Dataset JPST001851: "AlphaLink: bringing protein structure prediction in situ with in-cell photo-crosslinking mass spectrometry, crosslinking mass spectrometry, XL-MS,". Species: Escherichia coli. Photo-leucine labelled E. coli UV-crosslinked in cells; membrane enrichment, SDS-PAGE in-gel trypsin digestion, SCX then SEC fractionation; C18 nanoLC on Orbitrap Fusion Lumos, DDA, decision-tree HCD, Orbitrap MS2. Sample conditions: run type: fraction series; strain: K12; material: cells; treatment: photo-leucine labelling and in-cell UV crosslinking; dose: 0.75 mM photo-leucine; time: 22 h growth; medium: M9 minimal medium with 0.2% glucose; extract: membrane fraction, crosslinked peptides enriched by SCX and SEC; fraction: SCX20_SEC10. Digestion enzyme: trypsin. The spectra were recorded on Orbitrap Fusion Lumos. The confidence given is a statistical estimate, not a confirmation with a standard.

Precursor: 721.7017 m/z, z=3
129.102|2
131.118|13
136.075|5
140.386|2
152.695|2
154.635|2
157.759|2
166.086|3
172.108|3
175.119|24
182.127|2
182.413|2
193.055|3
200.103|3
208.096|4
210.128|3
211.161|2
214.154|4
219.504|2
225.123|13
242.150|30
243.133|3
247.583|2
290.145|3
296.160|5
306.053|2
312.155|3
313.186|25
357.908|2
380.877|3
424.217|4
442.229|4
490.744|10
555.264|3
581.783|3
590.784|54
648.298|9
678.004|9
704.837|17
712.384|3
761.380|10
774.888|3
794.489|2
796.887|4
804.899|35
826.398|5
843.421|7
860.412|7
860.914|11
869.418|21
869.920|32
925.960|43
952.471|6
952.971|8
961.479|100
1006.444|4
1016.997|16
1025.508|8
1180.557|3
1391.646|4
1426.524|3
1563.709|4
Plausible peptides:
1. IQALESILDAEHPNWRDR 0.99
Mods: none
Molecular formula: C94H147N29O30
Calculated mass: 2162.0869 Da
Precursor error: -1.7 ppm
Matched intensity: 84%
Protein: Phage shock protein B (pspB, P0AFN1)
What each peak is: 175.119 is y1 +R; 290.145 is y2 +D; 843.421 is y6; 490.744 is y7(2+) +H; 555.264 is y8(2+) +E; 1180.557 is y9 +A; 590.784 is y9(2+); 648.298 is y10(2+) +D; 704.837 is y11(2+) +L; 761.380 is y12(2+) +I; 804.899 is y13(2+) +S; 869.418 is y14(2+) +E; 925.960 is y15(2+) +L; 961.479 is y16(2+) +A; 1025.508 is y17(2+) +Q; 242.150 is b2 +IQ; 313.186 is b3 +A; 826.398 is y6-NH3; 581.783 is y9-H2O(2+); 1391.646 is y11-NH3; 860.412 is y14-H2O(2+); 952.471 is y16-H2O(2+); 952.971 is y16-NH3(2+); 1016.997 is y17-NH3(2+); 225.123 is b2-NH3; 296.160 is b3-NH3; 214.154 is a2; 172.108 is internal QA-CO; 200.103 is internal QA; 243.133 is internal LE; 442.229 is internal QALE; 860.914 is y14-H2O(2+) iso1; 869.920 is y14(2+) iso1